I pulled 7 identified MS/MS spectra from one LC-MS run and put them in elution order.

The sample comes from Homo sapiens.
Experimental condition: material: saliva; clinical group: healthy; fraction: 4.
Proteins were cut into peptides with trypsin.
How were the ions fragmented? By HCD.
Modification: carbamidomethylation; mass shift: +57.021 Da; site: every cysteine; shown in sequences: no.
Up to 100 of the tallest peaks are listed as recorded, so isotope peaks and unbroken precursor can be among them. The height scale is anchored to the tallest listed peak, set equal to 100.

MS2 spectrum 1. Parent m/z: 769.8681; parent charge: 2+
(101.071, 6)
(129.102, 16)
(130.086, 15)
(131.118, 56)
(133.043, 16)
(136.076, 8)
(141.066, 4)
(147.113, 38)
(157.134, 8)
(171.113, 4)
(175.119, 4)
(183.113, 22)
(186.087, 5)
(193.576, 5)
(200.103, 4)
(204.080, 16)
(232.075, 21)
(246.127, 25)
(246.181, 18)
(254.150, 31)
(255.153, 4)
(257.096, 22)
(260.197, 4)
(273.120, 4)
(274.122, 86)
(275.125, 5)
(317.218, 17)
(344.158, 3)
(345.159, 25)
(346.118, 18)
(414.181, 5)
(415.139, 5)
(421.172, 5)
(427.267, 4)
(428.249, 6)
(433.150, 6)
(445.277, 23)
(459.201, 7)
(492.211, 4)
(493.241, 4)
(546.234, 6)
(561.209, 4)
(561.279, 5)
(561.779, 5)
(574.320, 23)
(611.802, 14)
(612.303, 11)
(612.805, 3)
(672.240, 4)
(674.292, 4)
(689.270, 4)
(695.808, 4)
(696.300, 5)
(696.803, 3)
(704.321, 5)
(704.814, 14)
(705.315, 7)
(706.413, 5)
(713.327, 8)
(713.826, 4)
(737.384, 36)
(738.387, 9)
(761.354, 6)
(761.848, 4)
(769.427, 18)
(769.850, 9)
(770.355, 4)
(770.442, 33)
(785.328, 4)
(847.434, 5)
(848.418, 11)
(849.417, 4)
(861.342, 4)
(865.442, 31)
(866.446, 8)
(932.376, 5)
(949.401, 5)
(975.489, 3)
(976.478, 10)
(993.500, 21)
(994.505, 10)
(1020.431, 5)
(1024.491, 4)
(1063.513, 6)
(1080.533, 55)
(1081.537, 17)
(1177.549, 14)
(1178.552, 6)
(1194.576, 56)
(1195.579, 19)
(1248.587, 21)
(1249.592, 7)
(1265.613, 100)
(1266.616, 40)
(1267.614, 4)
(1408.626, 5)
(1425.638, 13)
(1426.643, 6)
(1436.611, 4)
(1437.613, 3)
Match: ICANSQQYQ[+0.9840]QAVK 99%
Modified residues: deamidation on Q9
Interpreted peaks:
| m/z | ion |
|---|---|
| 101.071 | imm. Q |
| 129.102 | y1-18 |
| 130.086 | y1-17 |
| 133.043 | imm. C(cam) |
| 136.076 | imm. Y |
| 147.113 | y1 |
| 171.113 | int. AV |
| 186.087 | int. AN |
| 200.103 | int. QA |
| 204.080 | int. CA-28 |
| 232.075 | int. CA |
| 246.127 | a2 |
| 246.181 | y2 |
| 273.120 | int. ANS |
| 274.122 | b2 |
| 275.125 | b2 13C |
| 317.218 | y3 |
| 344.158 | int. SQQ |
| 345.159 | b3 |
| 346.118 | int. CAN |
| 421.172 | int. QYQ[+0.9840] |
| 427.267 | y4-18 |
| 428.249 | y4-17 |
| 433.150 | int. CANS |
| 445.277 | y4 |
| 459.201 | b4 |
| 492.211 | int. YQ[+0.9840]QA |
| 546.234 | b5 |
| 574.320 | y5 |
| 674.292 | b6 |
| 704.321 | y12-18^2 |
| 704.814 | y12-17^2 |
| 705.315 | y12-17^2 13C |
| 713.327 | y12^2 |
| 713.826 | y12^2 13C |
| 737.384 | y6 |
| 738.387 | y6 13C |
| 761.354 | precursor-17^2 |
| 785.328 | b7-17 |
| 848.418 | y7-17 |
| 849.417 | y7-17 13C |
| 865.442 | y7 |
| 866.446 | y7 13C |
| 976.478 | y8-17 |
| 993.500 | y8 |
| 994.505 | y8 13C |
| 1063.513 | y9-17 |
| 1080.533 | y9 |
| 1081.537 | y9 13C |
| 1177.549 | y10-17 |
| 1178.552 | y10-17 13C |
| 1194.576 | y10 |
| 1195.579 | y10 13C |
| 1248.587 | y11-17 |
| 1249.592 | y11-17 13C |
| 1265.613 | y11 |
| 1266.616 | y11 13C |
| 1267.614 | y11 13C2 |
| 1408.626 | y12-17 |
| 1425.638 | y12 |
| 1426.643 | y12 13C |

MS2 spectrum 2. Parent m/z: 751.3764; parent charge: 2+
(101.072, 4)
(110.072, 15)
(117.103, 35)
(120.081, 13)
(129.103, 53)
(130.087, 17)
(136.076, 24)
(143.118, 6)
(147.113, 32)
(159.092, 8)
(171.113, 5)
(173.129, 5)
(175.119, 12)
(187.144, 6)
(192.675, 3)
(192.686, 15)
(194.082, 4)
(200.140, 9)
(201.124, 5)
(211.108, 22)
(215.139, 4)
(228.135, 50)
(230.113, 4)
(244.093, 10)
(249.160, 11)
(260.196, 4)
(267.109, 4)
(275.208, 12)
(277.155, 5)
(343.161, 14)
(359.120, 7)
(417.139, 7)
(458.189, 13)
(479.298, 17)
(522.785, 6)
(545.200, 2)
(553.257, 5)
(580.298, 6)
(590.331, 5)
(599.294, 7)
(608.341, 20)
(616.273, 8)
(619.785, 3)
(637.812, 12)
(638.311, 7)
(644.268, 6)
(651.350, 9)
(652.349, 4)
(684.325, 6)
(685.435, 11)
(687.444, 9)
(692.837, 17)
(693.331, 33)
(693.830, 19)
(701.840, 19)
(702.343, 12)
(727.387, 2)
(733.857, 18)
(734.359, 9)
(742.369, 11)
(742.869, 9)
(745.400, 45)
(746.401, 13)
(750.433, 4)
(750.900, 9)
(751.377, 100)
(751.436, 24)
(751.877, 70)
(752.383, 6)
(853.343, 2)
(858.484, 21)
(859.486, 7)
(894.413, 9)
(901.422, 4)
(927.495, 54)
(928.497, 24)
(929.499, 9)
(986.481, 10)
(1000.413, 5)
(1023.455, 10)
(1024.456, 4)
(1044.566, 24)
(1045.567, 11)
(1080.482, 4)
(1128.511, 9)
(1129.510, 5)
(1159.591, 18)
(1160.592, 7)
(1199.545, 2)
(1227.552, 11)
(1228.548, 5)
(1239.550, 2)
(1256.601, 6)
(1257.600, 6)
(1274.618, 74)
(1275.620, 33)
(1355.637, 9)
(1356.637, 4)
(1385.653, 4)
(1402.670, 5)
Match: VQN[+0.9840]DWLHEGFKK 99%
Modified residues: deamidation on N3
Interpreted peaks:
| m/z | ion |
|---|---|
| 101.072 | imm. Q |
| 110.072 | imm. H |
| 120.081 | imm. F |
| 129.103 | y1-18 |
| 130.087 | y1-17 |
| 147.113 | y1 |
| 159.092 | imm. W |
| 200.140 | a2 |
| 211.108 | b2-17 |
| 228.135 | b2 |
| 244.093 | int. QN[+0.9840] |
| 267.109 | int. HE |
| 275.208 | y2 |
| 343.161 | b3 |
| 359.120 | int. QN[+0.9840]D |
| 417.139 | int. N[+0.9840]DW |
| 458.189 | b4 |
| 479.298 | y4 |
| 522.785 | y8^2 |
| 545.200 | int. QN[+0.9840]DW |
| 580.298 | y9^2 |
| 590.331 | y5-18 |
| 608.341 | y5 |
| 616.273 | a5 |
| 637.812 | y10^2 |
| 638.311 | y10^2 13C |
| 644.268 | b5 |
| 692.837 | y11-18^2 |
| 693.331 | y11-17^2 |
| 693.830 | y11-17^2 13C |
| 701.840 | y11^2 |
| 702.343 | y11^2 13C |
| 727.387 | y6-18 |
| 742.369 | precursor-18^2 |
| 742.869 | precursor-18^2 13C |
| 745.400 | y6 |
| 746.401 | y6 13C |
| 751.377 | precursor^2 |
| 751.877 | precursor^2 13C |
| 752.383 | precursor^2 13C2 |
| 858.484 | y7 |
| 859.486 | y7 13C |
| 894.413 | b7 |
| 1023.455 | b8 |
| 1024.456 | b8 13C |
| 1044.566 | y8 |
| 1045.567 | y8 13C |
| 1080.482 | b9 |
| 1159.591 | y9 |
| 1160.592 | y9 13C |
| 1199.545 | a10 |
| 1227.552 | b10 |
| 1228.548 | b10 13C |
| 1256.601 | y10-18 |
| 1257.600 | y10-18 13C |
| 1274.618 | y10 |
| 1275.620 | y10 13C |
| 1355.637 | b11 |
| 1356.637 | b11 13C |
| 1385.653 | y11-17 |
| 1402.670 | y11 |

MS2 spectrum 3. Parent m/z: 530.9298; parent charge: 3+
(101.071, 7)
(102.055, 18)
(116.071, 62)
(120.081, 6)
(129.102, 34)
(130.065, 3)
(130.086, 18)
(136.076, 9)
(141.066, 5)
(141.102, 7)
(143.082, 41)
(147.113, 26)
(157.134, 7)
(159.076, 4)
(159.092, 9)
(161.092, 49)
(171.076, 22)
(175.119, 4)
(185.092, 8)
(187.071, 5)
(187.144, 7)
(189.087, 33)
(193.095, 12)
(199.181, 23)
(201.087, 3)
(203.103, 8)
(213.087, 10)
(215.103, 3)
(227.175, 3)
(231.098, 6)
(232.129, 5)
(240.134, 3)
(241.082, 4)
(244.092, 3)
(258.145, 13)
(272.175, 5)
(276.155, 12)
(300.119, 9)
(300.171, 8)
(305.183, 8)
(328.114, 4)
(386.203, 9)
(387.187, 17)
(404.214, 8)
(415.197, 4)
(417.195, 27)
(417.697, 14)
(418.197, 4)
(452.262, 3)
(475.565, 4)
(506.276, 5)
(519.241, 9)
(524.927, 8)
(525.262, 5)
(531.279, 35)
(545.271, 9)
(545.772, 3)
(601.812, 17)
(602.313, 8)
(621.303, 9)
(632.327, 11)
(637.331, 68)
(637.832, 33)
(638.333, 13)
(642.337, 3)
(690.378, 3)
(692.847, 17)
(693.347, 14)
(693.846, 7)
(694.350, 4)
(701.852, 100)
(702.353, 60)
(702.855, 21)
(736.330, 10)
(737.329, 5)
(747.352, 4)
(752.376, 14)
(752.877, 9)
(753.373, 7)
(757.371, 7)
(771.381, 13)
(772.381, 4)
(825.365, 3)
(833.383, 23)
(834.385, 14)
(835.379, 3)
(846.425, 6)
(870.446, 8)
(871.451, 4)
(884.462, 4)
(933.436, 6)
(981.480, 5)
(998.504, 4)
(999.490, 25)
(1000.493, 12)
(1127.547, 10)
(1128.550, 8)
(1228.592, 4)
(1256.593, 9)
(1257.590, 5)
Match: STEALRWDLDQEK 99%
Modified residues: none
Interpreted peaks:
| m/z | ion |
|---|---|
| 101.071 | imm. Q |
| 102.055 | imm. E |
| 129.102 | y1-18 |
| 130.086 | y1-17 |
| 147.113 | y1 |
| 159.092 | imm. W |
| 161.092 | a2 |
| 171.076 | b2-18 |
| 189.087 | b2 |
| 201.087 | int. EA |
| 203.103 | int. TE-28 |
| 213.087 | int. TE-18 |
| 231.098 | int. TE |
| 244.092 | int. DQ |
| 258.145 | y2-18 |
| 276.155 | y2 |
| 300.119 | b3-18 |
| 386.203 | y3-18 |
| 387.187 | y3-17 |
| 404.214 | y3 |
| 415.197 | int. WDL |
| 519.241 | y4 |
| 524.927 | precursor-18^3 |
| 525.262 | precursor-18^3 13C |
| 545.271 | y8^2 |
| 545.772 | y8^2 13C |
| 601.812 | y9^2 |
| 602.313 | y9^2 13C |
| 632.327 | y5 |
| 637.331 | y10^2 |
| 637.832 | y10^2 13C |
| 638.333 | y10^2 13C2 |
| 692.847 | y11-18^2 |
| 693.347 | y11-18^2 13C |
| 693.846 | y11-18^2 13C2 |
| 694.350 | y11-18^2 13C3 |
| 701.852 | y11^2 |
| 702.353 | y11^2 13C |
| 702.855 | y11^2 13C2 |
| 747.352 | y6 |
| 752.376 | y12^2 |
| 752.877 | y12^2 13C |
| 753.373 | y12^2 13C2 |
| 933.436 | y7 |

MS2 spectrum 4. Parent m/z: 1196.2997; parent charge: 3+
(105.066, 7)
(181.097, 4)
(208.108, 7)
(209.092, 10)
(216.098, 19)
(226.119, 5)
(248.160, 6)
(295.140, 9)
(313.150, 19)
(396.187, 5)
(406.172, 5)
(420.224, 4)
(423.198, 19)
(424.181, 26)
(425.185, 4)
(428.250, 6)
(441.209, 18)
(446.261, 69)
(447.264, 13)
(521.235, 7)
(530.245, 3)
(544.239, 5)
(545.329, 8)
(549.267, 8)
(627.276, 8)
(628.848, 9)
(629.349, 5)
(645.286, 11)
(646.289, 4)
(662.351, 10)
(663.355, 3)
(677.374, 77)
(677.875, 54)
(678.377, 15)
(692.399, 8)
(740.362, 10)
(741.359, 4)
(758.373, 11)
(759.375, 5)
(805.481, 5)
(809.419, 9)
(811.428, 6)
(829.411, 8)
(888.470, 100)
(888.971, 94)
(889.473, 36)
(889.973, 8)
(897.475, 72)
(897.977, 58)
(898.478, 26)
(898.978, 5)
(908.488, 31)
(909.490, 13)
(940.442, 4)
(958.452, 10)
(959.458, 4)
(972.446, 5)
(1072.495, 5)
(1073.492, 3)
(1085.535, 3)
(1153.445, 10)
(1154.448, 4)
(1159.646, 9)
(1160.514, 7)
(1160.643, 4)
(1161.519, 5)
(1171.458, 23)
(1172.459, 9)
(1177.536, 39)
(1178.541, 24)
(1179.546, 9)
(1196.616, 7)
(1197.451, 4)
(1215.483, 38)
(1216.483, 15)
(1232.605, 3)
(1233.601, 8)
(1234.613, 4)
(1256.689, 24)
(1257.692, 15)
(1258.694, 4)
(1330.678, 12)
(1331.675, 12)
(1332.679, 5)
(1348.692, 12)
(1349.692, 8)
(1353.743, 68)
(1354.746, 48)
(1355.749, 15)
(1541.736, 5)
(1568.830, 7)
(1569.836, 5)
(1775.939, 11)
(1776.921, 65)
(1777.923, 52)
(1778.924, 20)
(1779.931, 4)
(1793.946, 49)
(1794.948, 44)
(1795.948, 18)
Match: [+43.0058]-QTFTPPPQLQQQQVKQPSQPPPQEIFVPTTK picked at isotope +1 90%
Modified residues: carbamylation on the N-terminus
Interpreted peaks:
| m/z | ion |
|---|---|
| 216.098 | int. SQ |
| 226.119 | int. PQ |
| 248.160 | y2 |
| 295.140 | int. QPS-18 |
| 313.150 | int. QPS |
| 420.224 | int. PPPQ |
| 428.250 | y4-18 |
| 441.209 | int. QPSQ |
| 446.261 | y4 |
| 447.264 | y4 13C |
| 521.235 | b4 |
| 545.329 | y5 |
| 549.267 | int. PPPQE |
| 628.848 | y11^2 |
| 629.349 | y11^2 13C |
| 662.351 | int. PPPQEI |
| 663.355 | int. PPPQEI 13C |
| 677.374 | y12^2 |
| 677.875 | y12^2 13C |
| 678.377 | y12^2 13C2 |
| 692.399 | y6 |
| 805.481 | y7 |
| 897.475 | y16^2 |
| 897.977 | y16^2 13C |
| 898.478 | y16^2 13C2 |
| 898.978 | y16^2 13C3 |
| 1159.646 | y10 |
| 1160.643 | y10 13C |
| 1256.689 | y11 |
| 1257.692 | y11 13C |
| 1258.694 | y11 13C2 |
| 1353.743 | y12 |
| 1354.746 | y12 13C |
| 1355.749 | y12 13C2 |
| 1568.830 | y14 |
| 1569.836 | y14 13C |
| 1776.921 | y16-17 |
| 1777.923 | y16-17 13C |
| 1778.924 | y16-17 13C2 |
| 1779.931 | y16-17 13C3 |
| 1793.946 | y16 |
| 1794.948 | y16 13C |
| 1795.948 | y16 13C2 |

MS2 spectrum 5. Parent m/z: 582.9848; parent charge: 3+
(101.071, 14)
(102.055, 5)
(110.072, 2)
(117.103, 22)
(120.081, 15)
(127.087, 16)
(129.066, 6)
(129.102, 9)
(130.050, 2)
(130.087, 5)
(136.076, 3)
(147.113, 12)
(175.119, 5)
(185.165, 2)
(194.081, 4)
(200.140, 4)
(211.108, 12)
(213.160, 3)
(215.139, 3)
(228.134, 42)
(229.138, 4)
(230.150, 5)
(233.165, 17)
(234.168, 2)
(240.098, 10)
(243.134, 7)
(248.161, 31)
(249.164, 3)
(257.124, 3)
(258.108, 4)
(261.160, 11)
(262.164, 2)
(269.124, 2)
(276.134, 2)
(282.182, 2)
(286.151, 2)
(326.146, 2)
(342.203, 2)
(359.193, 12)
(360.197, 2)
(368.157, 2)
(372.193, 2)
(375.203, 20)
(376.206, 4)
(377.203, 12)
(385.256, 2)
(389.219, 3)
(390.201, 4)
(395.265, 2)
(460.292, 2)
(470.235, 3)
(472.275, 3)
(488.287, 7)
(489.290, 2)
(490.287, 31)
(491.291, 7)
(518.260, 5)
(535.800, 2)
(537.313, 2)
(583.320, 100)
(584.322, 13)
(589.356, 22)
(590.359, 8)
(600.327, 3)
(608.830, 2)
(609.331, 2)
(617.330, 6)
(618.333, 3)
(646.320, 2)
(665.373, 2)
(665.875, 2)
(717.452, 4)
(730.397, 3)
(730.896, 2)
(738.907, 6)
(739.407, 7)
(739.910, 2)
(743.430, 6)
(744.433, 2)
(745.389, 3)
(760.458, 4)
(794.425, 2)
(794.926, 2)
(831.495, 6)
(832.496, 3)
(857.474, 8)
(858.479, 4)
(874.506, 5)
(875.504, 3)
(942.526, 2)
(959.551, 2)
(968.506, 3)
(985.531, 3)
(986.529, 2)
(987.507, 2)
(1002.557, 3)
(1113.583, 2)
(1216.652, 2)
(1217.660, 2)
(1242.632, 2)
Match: VQFLEQQNK[+43.0058]VLETK 99%
Modified residues: carbamylation on K9
Interpreted peaks:
| m/z | ion |
|---|---|
| 101.071 | imm. Q |
| 102.055 | imm. E |
| 120.081 | imm. F |
| 129.102 | y1-18 |
| 130.087 | y1-17 |
| 147.113 | y1 |
| 185.165 | int. VL-28 |
| 200.140 | a2 |
| 211.108 | b2-17 |
| 213.160 | int. VL |
| 215.139 | int. LE-28 |
| 228.134 | b2 |
| 229.138 | b2 13C |
| 230.150 | y2-18 |
| 233.165 | int. FL-28 |
| 234.168 | int. FL-28 13C |
| 240.098 | int. EQ-18 |
| 243.134 | int. LE |
| 248.161 | y2 |
| 249.164 | y2 13C |
| 257.124 | int. QQ |
| 258.108 | int. EQ |
| 261.160 | int. FL |
| 262.164 | int. FL 13C |
| 276.134 | int. QF |
| 286.151 | int. NK[+43.0058] |
| 342.203 | int. VLE |
| 359.193 | y3-18 |
| 360.197 | y3-18 13C |
| 372.193 | int. FLE-18 |
| 375.203 | b3 |
| 376.206 | b3 13C |
| 377.203 | y3 |
| 389.219 | int. QFL |
| 390.201 | int. FLE |
| 460.292 | a4 |
| 472.275 | y4-18 |
| 488.287 | b4 |
| 489.290 | b4 13C |
| 490.287 | y4 |
| 491.291 | y4 13C |
| 518.260 | int. QFLE |
| 589.356 | y5 |
| 590.359 | y5 13C |
| 617.330 | b5 |
| 618.333 | b5 13C |
| 743.430 | y6-17 |
| 744.433 | y6-17 13C |
| 745.389 | b6 |
| 760.458 | y6 |
| 857.474 | y7-17 |
| 858.479 | y7-17 13C |
| 874.506 | y7 |
| 875.504 | y7 13C |
| 985.531 | y8-17 |
| 986.529 | y8-17 13C |
| 1002.557 | y8 |
| 1113.583 | y9-17 |
| 1242.632 | y10-17 |

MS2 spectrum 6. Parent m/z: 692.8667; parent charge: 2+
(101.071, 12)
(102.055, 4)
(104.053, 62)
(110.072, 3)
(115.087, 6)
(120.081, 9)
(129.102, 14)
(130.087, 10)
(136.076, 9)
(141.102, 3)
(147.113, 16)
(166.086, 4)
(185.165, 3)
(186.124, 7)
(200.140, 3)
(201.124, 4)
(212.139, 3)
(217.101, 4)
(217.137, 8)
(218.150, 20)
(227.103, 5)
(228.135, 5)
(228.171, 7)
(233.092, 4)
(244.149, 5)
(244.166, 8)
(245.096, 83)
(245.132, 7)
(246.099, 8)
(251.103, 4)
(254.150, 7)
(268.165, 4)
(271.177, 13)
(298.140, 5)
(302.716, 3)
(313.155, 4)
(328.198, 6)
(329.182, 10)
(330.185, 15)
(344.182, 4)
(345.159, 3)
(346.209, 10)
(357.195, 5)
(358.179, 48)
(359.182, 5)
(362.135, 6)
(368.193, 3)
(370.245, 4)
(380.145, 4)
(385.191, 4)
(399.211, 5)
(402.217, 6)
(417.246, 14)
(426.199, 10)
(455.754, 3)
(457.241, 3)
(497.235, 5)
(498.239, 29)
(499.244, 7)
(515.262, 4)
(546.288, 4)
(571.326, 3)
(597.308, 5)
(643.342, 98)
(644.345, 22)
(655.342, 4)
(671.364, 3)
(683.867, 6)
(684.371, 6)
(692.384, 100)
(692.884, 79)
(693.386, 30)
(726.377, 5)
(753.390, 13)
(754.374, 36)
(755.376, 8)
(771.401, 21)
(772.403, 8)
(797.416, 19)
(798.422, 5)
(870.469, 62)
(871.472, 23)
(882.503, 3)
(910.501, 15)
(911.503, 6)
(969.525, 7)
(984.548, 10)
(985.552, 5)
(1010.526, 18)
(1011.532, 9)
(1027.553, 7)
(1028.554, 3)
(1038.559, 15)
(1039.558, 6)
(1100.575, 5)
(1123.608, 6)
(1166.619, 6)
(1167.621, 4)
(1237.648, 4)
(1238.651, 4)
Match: [+43.0058]-AMLRVQPEAQAK 90%
Modified residues: carbamylation on the N-terminus
Interpreted peaks:
| m/z | ion |
|---|---|
| 101.071 | imm. Q |
| 102.055 | imm. E |
| 104.053 | imm. M |
| 129.102 | y1-18 |
| 130.087 | y1-17 |
| 147.113 | y1 |
| 200.140 | y2-18 |
| 201.124 | y2-17 |
| 217.137 | int. ML-28 |
| 218.150 | y2 |
| 227.103 | int. PE |
| 228.135 | int. VQ |
| 245.132 | int. ML |
| 298.140 | int. PEA |
| 328.198 | y3-18 |
| 329.182 | y3-17 |
| 346.209 | y3 |
| 417.246 | y4 |
| 426.199 | int. QPEA |
| 497.235 | int. PEAQA |
| 546.288 | y5 |
| 643.342 | y6 |
| 644.345 | y6 13C |
| 683.867 | precursor-18^2 |
| 684.371 | precursor-18^2 13C |
| 753.390 | y7-18 |
| 754.374 | y7-17 |
| 755.376 | y7-17 13C |
| 771.401 | y7 |
| 772.403 | y7 13C |
| 870.469 | y8 |
| 871.472 | y8 13C |

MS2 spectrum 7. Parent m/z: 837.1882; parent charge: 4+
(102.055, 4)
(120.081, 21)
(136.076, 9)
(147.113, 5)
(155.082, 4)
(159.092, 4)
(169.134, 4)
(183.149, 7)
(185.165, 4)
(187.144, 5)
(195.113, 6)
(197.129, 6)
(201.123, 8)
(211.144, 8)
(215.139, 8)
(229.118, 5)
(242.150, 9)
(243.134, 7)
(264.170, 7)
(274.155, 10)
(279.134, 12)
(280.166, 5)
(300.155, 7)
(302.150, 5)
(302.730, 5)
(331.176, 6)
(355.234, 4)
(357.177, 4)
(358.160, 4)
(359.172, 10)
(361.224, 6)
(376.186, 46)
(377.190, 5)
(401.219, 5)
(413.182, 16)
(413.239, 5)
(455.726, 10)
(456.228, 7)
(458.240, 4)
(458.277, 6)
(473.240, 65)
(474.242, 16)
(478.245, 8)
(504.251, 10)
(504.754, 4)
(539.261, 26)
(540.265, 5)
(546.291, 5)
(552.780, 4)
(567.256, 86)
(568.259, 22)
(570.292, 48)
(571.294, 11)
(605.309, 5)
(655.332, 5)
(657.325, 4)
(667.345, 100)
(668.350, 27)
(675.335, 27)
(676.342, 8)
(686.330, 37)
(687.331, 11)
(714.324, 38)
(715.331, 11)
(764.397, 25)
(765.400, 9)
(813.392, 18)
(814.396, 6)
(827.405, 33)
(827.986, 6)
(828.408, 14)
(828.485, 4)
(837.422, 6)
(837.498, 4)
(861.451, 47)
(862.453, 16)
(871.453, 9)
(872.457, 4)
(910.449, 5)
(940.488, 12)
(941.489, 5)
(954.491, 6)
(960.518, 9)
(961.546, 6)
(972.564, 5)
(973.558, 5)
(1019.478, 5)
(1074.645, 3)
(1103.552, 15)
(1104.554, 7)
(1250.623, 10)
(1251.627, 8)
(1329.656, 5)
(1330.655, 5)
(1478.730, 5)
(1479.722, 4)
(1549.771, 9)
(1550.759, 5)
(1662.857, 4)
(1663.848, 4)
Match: PLYTAEPVTLEDLQLLADLFYLPYEHGPK 98%
Modified residues: none
Interpreted peaks:
| m/z | ion |
|---|---|
| 102.055 | imm. E |
| 120.081 | imm. F |
| 136.076 | imm. Y |
| 147.113 | y1 |
| 183.149 | a2 |
| 211.144 | b2 |
| 546.291 | b5 |
| 657.325 | b6-18 |
| 675.335 | b6 |
| 676.342 | b6 13C |
| 827.405 | y7 |
| 828.408 | y7 13C |
| 871.453 | b8 |
| 872.457 | b8 13C |
| 940.488 | y8 |
| 941.489 | y8 13C |
| 954.491 | b9-18 |
| 1103.552 | y9 |
| 1104.554 | y9 13C |
| 1250.623 | y10 |
| 1251.627 | y10 13C |
| 1329.656 | b12 |
| 1330.655 | b12 13C |
| 1478.730 | y12 |
| 1479.722 | y12 13C |
| 1549.771 | y13 |
| 1662.857 | y14 |
| 1663.848 | y14 13C |